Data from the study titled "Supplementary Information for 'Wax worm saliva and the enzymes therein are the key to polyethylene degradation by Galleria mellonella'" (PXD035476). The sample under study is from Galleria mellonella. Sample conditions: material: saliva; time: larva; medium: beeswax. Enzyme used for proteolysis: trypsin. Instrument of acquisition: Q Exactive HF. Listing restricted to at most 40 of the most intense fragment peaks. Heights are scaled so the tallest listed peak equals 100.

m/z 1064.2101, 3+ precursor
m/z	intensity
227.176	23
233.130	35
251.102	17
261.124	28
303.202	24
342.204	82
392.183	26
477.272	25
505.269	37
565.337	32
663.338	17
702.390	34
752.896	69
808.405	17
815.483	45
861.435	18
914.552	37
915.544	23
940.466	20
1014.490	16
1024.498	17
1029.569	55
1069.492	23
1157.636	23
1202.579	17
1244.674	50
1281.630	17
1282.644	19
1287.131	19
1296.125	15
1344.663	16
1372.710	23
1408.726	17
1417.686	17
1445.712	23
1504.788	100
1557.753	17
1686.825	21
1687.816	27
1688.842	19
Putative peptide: ILDYINEYKEYLEPYSQDVLHYVGVK (confident)
Modifications: none
Calculated monoisotopic mass: 3189.5910 Da
Precursor error: +5.5 ppm
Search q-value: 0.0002
Source protein: Arylphorin (LOC113516268, Q24995)
Protein positions: 437-462
Organism: Galleria mellonella
Residues the ladder does not order: N6-E7, K9-E10, Y11-L12, P14-Y15, Y22-V23, G24-K26
What each peak is:
* 227.18 = b2
* 233.13 = int PY-CO
* 251.10 = int YS
* 261.12 = int PY
* 303.20 = y3
* 342.20 = b3
* 392.18 = int LDY
* 477.27 = a4
* 505.27 = b4
* 565.34 = y5
* 702.39 = y6
* 752.90 = y13++
* 808.41 = y14-H2O++
* 815.48 = y7
* 861.44 = b7
* 914.55 = y8
* 1024.50 = b8
* 1029.57 = y9
* 1157.64 = y10
* 1244.67 = y11
* 1281.63 = b10
* 1282.64 = b10 M+1
* 1287.13 = y21++
* 1504.79 = y13
* 1557.75 = b12
* 1686.83 = b13
* 1687.82 = b13 M+1